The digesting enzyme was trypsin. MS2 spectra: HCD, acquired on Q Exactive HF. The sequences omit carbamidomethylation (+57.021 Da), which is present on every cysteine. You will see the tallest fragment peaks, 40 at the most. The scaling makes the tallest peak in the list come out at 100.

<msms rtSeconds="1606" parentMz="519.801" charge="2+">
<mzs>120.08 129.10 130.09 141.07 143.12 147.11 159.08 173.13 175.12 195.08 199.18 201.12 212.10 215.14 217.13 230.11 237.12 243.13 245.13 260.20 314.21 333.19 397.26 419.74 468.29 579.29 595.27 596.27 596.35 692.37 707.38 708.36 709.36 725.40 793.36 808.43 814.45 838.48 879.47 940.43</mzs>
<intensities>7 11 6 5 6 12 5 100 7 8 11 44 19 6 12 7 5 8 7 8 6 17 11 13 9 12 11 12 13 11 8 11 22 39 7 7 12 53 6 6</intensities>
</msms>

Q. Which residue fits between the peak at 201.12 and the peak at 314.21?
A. The gap comes to 113.09. The residue that fits is leucine or isoleucine (L/I), residue mass 113.08.

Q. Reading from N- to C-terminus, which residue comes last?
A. K, that is, lysine.

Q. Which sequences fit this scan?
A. SLLEQAHLK
Posterior probability: 0.99

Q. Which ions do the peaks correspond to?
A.
a2	173.13
y7	838.48
b2	201.12
y6	725.40
y5	596.35
y7++	419.74
y1	147.11
y1-H2O	129.10
y3	397.26
y4	468.29
internal LE	243.13
y2	260.20
y6-H2O	707.38
internal LE-CO	215.14
b3	314.21
y1-NH3	130.09

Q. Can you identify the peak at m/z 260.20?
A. The m/z 260.20 peak is y2, meaning the last 2 residues (LK), charge 1+.